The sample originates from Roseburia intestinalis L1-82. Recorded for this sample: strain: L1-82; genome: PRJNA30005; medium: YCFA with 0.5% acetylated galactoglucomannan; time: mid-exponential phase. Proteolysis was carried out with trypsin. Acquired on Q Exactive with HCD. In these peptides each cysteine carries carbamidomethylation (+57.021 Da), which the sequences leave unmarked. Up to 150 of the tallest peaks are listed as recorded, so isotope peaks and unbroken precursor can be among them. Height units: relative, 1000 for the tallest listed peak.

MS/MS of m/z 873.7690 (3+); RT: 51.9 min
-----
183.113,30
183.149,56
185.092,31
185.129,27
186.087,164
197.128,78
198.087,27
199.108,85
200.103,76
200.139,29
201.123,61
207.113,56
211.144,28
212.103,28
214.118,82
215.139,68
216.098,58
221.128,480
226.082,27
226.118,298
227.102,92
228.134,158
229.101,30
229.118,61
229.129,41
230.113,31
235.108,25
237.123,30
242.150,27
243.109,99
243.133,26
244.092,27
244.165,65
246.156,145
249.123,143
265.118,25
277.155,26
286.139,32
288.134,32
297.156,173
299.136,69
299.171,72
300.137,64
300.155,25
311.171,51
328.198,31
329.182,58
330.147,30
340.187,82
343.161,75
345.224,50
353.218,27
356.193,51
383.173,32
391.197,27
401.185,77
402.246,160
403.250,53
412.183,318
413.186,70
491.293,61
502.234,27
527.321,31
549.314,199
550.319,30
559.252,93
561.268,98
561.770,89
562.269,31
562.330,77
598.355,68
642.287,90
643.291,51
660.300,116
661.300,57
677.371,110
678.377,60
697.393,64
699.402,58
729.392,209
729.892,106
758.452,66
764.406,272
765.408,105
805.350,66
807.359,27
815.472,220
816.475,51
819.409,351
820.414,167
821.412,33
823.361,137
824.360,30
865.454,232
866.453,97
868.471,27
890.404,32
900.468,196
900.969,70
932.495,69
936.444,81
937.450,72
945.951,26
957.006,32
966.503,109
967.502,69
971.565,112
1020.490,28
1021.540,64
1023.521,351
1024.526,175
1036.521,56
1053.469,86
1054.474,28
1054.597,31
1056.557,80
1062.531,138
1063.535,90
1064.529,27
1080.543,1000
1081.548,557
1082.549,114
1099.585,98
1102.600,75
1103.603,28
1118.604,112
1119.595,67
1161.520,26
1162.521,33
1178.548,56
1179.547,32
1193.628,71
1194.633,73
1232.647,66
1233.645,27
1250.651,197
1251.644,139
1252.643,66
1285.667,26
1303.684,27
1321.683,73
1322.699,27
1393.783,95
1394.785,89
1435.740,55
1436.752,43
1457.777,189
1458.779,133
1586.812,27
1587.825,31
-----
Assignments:
ion	m/z
y2 +AR	246.16
y3 +V	345.22
y4 +G	402.25
y5 +F	549.31
y6 +Q	677.37
y7 +S	764.41
y8 +T	865.45
y9 +T	966.50
y10 +G	1023.52
y11 +G	1080.54
y12 +I	1193.63
y13 +G	1250.65
y14 +A	1321.68
y15 +N	1435.74
b2 +TF	249.12
b6	660.30
y2-NH3	229.13
y3-NH3	328.20
y11-H2O	1062.53
y13-H2O	1232.65
y14-H2O	1303.68
b6-H2O	642.29
b8-H2O	890.40
b9-H2O	1053.47
a2	221.13
int(NA)	186.09
int(SQ-H2O)	198.09
int(QA)	200.10
int(SQ)	216.10
int(PQ)	226.12
int(IN)	228.13
int(TY-CO)	237.12
int(AGI)	242.15
int(NAG)	243.11
int(TY)	265.12
int(YI)	277.16
int(PQA)	297.16
int(INA)	299.17
int(INAG)	356.19
int(YIN)	391.20
int(PQAD)	412.18
int(PQADF)	559.25
y4 13C	403.25
int(PQAD) 13C	413.19
y5 13C	550.32
b6-H2O 13C	643.29
b6 13C	661.30
y6 13C	678.38
y7 13C	765.41
y8 13C	866.45
y9 13C	967.50
y10 13C	1024.53
b9-H2O 13C	1054.47
y11-H2O 13C	1063.54
y11-H2O 13C2	1064.53
y11 13C	1081.55
y11 13C2	1082.55
y12 13C	1194.63
y13-H2O 13C	1233.65
y13 13C	1251.64
y13 13C2	1252.64
y15 13C	1436.75
Possible peptides:
1. TFPQADFTYINAGIGGTTSQFGVAR | 99%
Modifications: none
Precursor mass error: +3.3 ppm
Share of listed intensity explained: 58%
Cleavages seen: 16 of 24
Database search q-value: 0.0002
Protein: Acetylxylan esterase (axe2, C7G6F8)
Residues: 66-90
Neutral mass: 2618.285 Da
Order not shown by the fragments: T1-F2, P3-D6, F7-I10, A24-R25
Probably mixed in: AKELGVTPMATWVAGALGGVEPEIM[+15.9949]GVGPVASTRK, 4+, precursor 874.72. Ions: b2 200.14, b3 329.18, y4 491.29, y5 562.33, b6 598.36, b7 699.40, y7 758.45, y8 815.47, y10 971.57, b11 1099.59, y11 1118.60, b12 1285.67, y14 1457.78, y15 1586.81